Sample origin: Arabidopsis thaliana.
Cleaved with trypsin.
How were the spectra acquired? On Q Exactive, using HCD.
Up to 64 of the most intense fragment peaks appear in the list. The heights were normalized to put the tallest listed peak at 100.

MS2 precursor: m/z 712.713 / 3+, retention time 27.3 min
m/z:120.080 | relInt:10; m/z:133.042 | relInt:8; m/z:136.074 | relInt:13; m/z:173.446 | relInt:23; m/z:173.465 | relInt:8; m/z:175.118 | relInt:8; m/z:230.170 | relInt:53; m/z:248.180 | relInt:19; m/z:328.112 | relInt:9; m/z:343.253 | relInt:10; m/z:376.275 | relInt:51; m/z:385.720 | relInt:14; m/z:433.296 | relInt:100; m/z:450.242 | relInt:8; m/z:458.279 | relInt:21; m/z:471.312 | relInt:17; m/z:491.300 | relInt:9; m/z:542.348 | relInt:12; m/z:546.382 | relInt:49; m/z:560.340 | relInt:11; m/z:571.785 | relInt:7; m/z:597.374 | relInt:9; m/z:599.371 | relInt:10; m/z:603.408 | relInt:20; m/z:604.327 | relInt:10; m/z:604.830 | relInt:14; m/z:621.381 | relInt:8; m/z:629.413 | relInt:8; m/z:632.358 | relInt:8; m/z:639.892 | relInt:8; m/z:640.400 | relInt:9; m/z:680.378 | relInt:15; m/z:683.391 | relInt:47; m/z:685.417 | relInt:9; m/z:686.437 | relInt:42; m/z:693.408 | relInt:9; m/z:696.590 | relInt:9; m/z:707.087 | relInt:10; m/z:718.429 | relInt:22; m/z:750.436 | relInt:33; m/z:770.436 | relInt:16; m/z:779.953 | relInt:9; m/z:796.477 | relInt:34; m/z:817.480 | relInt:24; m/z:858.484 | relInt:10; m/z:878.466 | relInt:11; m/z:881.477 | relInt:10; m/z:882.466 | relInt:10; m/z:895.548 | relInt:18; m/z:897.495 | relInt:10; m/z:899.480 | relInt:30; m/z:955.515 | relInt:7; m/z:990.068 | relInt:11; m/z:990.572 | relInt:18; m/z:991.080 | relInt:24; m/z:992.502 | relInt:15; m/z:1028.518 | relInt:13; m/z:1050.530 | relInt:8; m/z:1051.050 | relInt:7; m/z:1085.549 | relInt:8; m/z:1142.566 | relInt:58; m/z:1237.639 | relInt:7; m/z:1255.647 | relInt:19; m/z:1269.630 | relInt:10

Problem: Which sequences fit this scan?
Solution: [TMT6plex]-LQAGNGEEGGLMGM[Oxidation]LGK[TMT6plex]
Est. probability: 0.99

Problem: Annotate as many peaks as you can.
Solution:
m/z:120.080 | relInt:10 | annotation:?; m/z:133.042 | relInt:8 | annotation:?; m/z:136.074 | relInt:13 | annotation:?; m/z:173.446 | relInt:23 | annotation:?; m/z:173.465 | relInt:8 | annotation:?; m/z:175.118 | relInt:8 | annotation:?; m/z:230.170 | relInt:53 | annotation:intact tag; m/z:248.180 | relInt:19 | annotation:?; m/z:328.112 | relInt:9 | annotation:?; m/z:343.253 | relInt:10 | annotation:b1; m/z:376.275 | relInt:51 | annotation:y1; m/z:385.720 | relInt:14 | annotation:?; m/z:433.296 | relInt:100 | annotation:y2; m/z:450.242 | relInt:8 | annotation:?; m/z:458.279 | relInt:21 | annotation:?; m/z:471.312 | relInt:17 | annotation:b2; m/z:491.300 | relInt:9 | annotation:?; m/z:542.348 | relInt:12 | annotation:b3; m/z:546.382 | relInt:49 | annotation:y3; m/z:560.340 | relInt:11 | annotation:?; m/z:571.785 | relInt:7 | annotation:?; m/z:597.374 | relInt:9 | annotation:?; m/z:599.371 | relInt:10 | annotation:b4; m/z:603.408 | relInt:20 | annotation:?; m/z:604.327 | relInt:10 | annotation:?; m/z:604.830 | relInt:14 | annotation:?; m/z:621.381 | relInt:8 | annotation:?; m/z:629.413 | relInt:8 | annotation:y4-64; m/z:632.358 | relInt:8 | annotation:?; m/z:639.892 | relInt:8 | annotation:?; m/z:640.400 | relInt:9 | annotation:?; m/z:680.378 | relInt:15 | annotation:?; m/z:683.391 | relInt:47 | annotation:?; m/z:685.417 | relInt:9 | annotation:?; m/z:686.437 | relInt:42 | annotation:y5-64; m/z:693.408 | relInt:9 | annotation:?; m/z:696.590 | relInt:9 | annotation:?; m/z:707.087 | relInt:10 | annotation:?; m/z:718.429 | relInt:22 | annotation:?; m/z:750.436 | relInt:33 | annotation:y5; m/z:770.436 | relInt:16 | annotation:b6; m/z:779.953 | relInt:9 | annotation:?; m/z:796.477 | relInt:34 | annotation:?; m/z:817.480 | relInt:24 | annotation:y6-64; m/z:858.484 | relInt:10 | annotation:?; m/z:878.466 | relInt:11 | annotation:?; m/z:881.477 | relInt:10 | annotation:y6; m/z:882.466 | relInt:10 | annotation:?; m/z:895.548 | relInt:18 | annotation:?; m/z:897.495 | relInt:10 | annotation:?; m/z:899.480 | relInt:30 | annotation:b7; m/z:955.515 | relInt:7 | annotation:?; m/z:990.068 | relInt:11 | annotation:?; m/z:990.572 | relInt:18 | annotation:?; m/z:991.080 | relInt:24 | annotation:?; m/z:992.502 | relInt:15 | annotation:?; m/z:1028.518 | relInt:13 | annotation:b8; m/z:1050.530 | relInt:8 | annotation:?; m/z:1051.050 | relInt:7 | annotation:?; m/z:1085.549 | relInt:8 | annotation:b9; m/z:1142.566 | relInt:58 | annotation:b10; m/z:1237.639 | relInt:7 | annotation:y10; m/z:1255.647 | relInt:19 | annotation:b11; m/z:1269.630 | relInt:10 | annotation:?

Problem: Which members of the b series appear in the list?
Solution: b1, b2, b3, b4, b6, b7, b8, b9, b10 and b11.

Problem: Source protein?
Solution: Metacaspase-4 (AMC4, O64517), residues 277 to 293; number of other genes with the same peptide: 1.

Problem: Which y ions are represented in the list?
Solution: y1, y2, y3, y5, y6 and y10.